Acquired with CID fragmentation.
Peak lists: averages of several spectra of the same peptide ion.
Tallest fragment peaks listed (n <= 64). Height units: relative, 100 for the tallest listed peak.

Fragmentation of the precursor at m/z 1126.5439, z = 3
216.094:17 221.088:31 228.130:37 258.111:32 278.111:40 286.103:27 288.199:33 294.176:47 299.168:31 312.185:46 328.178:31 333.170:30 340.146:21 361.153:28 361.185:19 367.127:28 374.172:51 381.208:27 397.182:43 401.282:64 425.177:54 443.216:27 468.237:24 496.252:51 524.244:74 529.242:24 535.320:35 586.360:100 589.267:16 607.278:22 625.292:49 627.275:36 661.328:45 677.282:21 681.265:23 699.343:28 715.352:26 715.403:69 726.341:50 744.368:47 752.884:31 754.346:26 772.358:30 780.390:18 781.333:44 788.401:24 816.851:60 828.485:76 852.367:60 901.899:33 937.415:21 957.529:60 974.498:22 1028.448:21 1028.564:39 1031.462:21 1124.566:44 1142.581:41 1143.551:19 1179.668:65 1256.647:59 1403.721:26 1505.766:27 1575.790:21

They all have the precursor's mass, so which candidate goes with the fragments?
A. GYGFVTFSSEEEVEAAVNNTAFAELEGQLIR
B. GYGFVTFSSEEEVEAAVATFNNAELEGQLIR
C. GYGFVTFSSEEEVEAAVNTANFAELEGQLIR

Answer: B
Matching b and y ions: 15 for A, 18 for B and 15 for C.

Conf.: 99%
Fragment matches: 288.20 (y2+ +IR), 401.28 (y3+ +L), 586.36 (y5+ +GQ), 715.40 (y6+ +E), 828.49 (y7+ +L), 957.53 (y8+ +E), 1028.56 (y9+ +A), 1256.65 (y11+ +NN), 1403.72 (y12+ +F), 752.88 (y13++ +T), 1575.79 (y14+ +A), 788.40 (y14++), 221.09 (b2+ +GY), 278.11 (b3+ +G), 425.18 (b4+ +F), 524.24 (b5+ +V), 625.29 (b6+ +T), 772.36 (b7+ +F), 744.37 (y13-NH3++), 1143.55 (y21-NH3++), 607.28 (b6-H2O+), 754.35 (b7-H2O+), 397.18 (a4+), 496.25 (a5+), 299.17 (int. GQL)